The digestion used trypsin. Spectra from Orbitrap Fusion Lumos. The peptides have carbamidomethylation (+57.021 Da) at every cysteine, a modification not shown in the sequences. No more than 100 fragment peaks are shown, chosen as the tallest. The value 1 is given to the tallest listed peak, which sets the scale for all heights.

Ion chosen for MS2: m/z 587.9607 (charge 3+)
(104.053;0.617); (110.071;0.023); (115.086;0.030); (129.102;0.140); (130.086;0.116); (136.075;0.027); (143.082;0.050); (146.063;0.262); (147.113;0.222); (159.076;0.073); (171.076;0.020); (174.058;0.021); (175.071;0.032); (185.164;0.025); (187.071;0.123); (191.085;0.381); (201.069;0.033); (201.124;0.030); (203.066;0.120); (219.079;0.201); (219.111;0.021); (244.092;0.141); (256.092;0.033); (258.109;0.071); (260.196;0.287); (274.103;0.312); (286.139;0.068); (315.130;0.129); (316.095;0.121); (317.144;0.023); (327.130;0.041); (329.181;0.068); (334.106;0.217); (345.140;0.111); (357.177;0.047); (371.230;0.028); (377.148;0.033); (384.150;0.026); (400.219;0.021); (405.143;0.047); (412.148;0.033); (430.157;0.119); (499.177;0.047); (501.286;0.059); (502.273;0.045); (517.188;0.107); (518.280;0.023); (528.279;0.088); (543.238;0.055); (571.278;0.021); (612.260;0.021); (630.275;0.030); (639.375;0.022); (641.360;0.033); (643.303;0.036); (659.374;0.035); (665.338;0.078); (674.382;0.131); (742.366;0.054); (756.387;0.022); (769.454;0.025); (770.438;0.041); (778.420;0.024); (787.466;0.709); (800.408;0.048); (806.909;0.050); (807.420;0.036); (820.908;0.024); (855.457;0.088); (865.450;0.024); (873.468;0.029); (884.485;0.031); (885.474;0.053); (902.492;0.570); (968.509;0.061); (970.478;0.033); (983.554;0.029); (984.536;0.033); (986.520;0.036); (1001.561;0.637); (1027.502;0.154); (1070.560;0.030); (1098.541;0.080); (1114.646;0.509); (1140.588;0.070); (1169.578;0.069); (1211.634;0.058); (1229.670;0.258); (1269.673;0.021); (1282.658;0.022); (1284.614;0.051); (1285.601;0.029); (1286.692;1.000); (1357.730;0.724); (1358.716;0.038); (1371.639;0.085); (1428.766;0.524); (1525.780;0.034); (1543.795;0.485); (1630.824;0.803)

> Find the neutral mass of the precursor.
Take the m/z, subtract 1.00728, multiply what remains by 3, and you get 1760.860 Da.

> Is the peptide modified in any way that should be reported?
No, none to report.

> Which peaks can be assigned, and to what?
y1 +K 147.113
y2 +I 260.196
y4 +EE 518.280
y5 +R 674.382
y6 +I 787.466
y7 +D 902.492
y8 +V 1001.561
y8++ 501.286
y9 +I 1114.646
y10 +D 1229.670
y11 +G 1286.692
y12 +A 1357.730
y13 +A 1428.766
y14 +D 1543.795
y15 +S 1630.824
b2 +MS 219.079
b3 +D 334.106
b4 +A 405.143
y1-H2O 129.102
y1-NH3 130.086
y3-H2O 371.230
y5-NH3++ 329.181
y6-H2O 769.454
y6-NH3 770.438
y7-H2O 884.485
y7-NH3 885.474
y8-H2O 983.554
y8-NH3 984.536
y11-NH3 1269.673
y14-H2O 1525.780
y15-H2O++ 806.909
b2-H2O 201.069
b3-H2O 316.095
a2 191.085
a4 377.148
internal AA-CO 115.086
internal AA 143.082
internal DA-CO 159.076
internal SD-CO 175.071
internal DA 187.071
internal SD 203.066
internal AGD 244.092
internal SDA-H2O 256.092
internal DAA 258.109
internal SDA 274.103
internal GDI 286.139
internal DAAG 315.130
internal SDAA 345.140
internal AGDI 357.177
internal IREE 528.279
M immonium 104.053

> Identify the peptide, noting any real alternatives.
MSDAAGDIVDIREEIK (0.99)

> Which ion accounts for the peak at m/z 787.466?
Assignment for m/z 787.466: y6, i.e. the last 6 residues (IREEIK), charge 1+.

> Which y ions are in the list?
y1, y2, y4, y5, y6, y7, y8, y9, y10, y11, y12, y13, y14 and y15.